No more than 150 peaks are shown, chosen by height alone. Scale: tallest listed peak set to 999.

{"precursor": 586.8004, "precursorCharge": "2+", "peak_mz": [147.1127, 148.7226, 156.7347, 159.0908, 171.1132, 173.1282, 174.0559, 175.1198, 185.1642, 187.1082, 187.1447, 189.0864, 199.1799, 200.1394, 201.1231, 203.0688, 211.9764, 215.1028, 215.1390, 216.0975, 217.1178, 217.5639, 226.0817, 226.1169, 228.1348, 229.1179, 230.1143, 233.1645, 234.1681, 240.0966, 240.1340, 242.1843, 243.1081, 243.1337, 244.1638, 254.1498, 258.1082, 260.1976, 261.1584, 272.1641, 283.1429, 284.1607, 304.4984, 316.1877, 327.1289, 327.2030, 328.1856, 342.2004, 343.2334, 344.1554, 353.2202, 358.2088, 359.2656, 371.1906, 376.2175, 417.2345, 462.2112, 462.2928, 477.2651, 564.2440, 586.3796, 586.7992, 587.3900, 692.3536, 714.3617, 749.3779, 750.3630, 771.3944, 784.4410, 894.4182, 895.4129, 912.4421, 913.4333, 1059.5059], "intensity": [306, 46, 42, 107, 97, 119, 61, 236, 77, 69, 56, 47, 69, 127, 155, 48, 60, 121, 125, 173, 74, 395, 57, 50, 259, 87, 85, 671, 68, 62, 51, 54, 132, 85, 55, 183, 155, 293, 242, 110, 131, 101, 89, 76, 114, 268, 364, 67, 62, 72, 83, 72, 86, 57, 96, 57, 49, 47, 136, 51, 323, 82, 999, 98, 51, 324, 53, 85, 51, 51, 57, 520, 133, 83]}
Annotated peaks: a_2 (233.16), y_9 (912.44), y_8 (749.38), y_1 (147.11), b_2 (261.16), y_2-17 (201.12), y_5 (477.27), y_2-18 (200.14), y_7 (692.35), y_4 (376.22), int(GTA) (230.11), y_10 (1059.51), precursor^2+ (586.80), y_4-18 (358.21), a_2 M+1 (234.17), y_9-17 (895.41)
Candidate: IFYGSQTGTAK (almost certain)
Elemental formula: C53H81N13O17
Calculated monoisotopic mass: 1171.5873 Da
Matched intensity: 30%
Bond coverage: 7 of 10
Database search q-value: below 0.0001
Protein's organism: Homo sapiens
Measured neutral mass: 1171.586 Da
Residues the ladder does not order: S5-Q6, G8-A10

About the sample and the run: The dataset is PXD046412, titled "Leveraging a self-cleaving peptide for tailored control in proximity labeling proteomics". Species sampled: Homo sapiens. The protein sample was treated with trypsin for digestion. MS used: Q Exactive HF. Multiply charged fragments may be listed at their singly charged m/z, since the data were charge-deconvoluted.